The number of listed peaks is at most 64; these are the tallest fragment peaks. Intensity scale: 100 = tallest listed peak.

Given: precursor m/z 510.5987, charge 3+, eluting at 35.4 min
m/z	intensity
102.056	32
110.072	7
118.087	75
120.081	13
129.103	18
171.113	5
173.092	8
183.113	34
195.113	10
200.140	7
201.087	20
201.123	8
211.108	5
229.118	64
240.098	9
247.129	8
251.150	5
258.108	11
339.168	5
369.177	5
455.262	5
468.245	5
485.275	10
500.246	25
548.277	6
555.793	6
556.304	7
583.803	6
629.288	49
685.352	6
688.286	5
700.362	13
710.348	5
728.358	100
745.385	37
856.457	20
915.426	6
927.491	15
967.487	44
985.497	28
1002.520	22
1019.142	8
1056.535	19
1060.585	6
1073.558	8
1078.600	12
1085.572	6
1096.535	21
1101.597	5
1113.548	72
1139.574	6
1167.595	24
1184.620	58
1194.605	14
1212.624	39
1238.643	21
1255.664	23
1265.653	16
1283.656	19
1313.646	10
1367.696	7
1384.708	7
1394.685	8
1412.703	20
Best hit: DRLDEVKEQVAEV (prob. 0.99)
Modified residues: none | Theoretical neutral mass: 1528.7733 Da | Precursor error: +0.6 ppm | Bond coverage: 9 of 12 | Protein: Apolipoprotein E (APOE, P02649) | Protein positions: 245-257 | Neutral mass: 1528.774 Da | Order taken from the database: D1-D4
Annotated peaks:
ion	m/z
y1+	118.087
y2+	247.129
b4+	500.246
b5+	629.288
b6+	728.358
b7+	856.457
b8+	985.497
b9+	1113.548
b10+	1212.624
b11+	1283.656
b12+	1412.703
y2-H2O+	229.118
b6-H2O+	710.348
b8-H2O+	967.487
b9-NH3+	1096.535
b9-H2O++	548.277
b10-H2O+	1194.605
b11-H2O+	1265.653
b12-H2O+	1394.685
a6+	700.362
a11+	1255.664
a12+	1384.708
internal VA	171.113
internal AE-CO	173.092
internal AE	201.087
internal EQ-H2O	240.098
internal EQ	258.108
internal VKEQ	485.275
imm E	102.056

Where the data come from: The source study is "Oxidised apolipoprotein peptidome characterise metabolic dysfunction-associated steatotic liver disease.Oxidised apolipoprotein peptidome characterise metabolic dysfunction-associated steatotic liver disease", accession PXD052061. Species of origin: Homo sapiens. Conditions of this sample: material: serum. Proteolytic digestion was not part of the sample preparation. Instrument = Q Exactive.